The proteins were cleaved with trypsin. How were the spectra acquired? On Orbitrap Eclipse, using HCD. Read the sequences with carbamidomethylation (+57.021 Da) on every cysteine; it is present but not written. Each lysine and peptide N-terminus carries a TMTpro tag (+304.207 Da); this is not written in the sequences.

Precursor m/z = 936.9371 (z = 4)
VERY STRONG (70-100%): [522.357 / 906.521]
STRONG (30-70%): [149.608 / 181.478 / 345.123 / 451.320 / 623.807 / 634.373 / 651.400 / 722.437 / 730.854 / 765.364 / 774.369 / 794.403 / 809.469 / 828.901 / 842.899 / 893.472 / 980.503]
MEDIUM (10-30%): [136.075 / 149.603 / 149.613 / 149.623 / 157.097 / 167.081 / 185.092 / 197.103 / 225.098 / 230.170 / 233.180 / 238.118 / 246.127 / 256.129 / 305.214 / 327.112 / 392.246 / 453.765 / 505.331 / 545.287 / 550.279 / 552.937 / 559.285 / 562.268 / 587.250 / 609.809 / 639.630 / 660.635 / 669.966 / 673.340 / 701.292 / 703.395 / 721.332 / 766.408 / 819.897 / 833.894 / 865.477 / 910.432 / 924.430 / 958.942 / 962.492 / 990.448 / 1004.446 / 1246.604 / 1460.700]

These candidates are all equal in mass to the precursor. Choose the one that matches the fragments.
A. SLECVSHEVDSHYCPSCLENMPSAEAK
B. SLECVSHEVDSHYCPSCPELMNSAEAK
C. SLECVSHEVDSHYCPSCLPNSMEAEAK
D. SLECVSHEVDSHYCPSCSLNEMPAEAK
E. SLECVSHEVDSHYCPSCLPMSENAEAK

The answer is A.

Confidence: near certain, 99%
Fragment matches: 136.075 -> immonium Y, 157.097 -> int. PS-CO, 167.081 -> int. PS-H2O, 185.092 -> int. PS, 197.103 -> int. SH-CO, 225.098 -> int. SH, 238.118 -> int. PSA-H2O, 256.129 -> int. PSA, 305.214 -> intact tag, 327.112 -> int. CPS-H2O, 345.123 -> int. CPS, 392.246 -> b1, 451.320 -> y1, 453.765 -> y6 2+, 505.331 -> b2, 522.357 -> y2, 550.279 -> b7-H2O 2+, 559.285 -> b7 2+, 562.268 -> b12 3+, 587.250 -> int. PSCLE, 623.807 -> b8 2+, 634.373 -> b3, 651.400 -> y3, 669.966 -> b14 3+, 673.340 -> b9 2+, 701.292 -> int. PSCLEN, 722.437 -> y4, 730.854 -> b10 2+, 765.364 -> b11-H2O 2+, 766.408 -> a4, 774.369 -> b11 2+, 794.403 -> b4, 809.469 -> y5, 833.894 -> b12-H2O 2+, 842.899 -> b12 2+, 865.477 -> a5, 893.472 -> b5, 906.521 -> y6, 924.430 -> b13 2+, 962.492 -> b6-H2O, 980.503 -> b6, 1004.446 -> b14 2+, 1246.604 -> b8, 1460.700 -> b10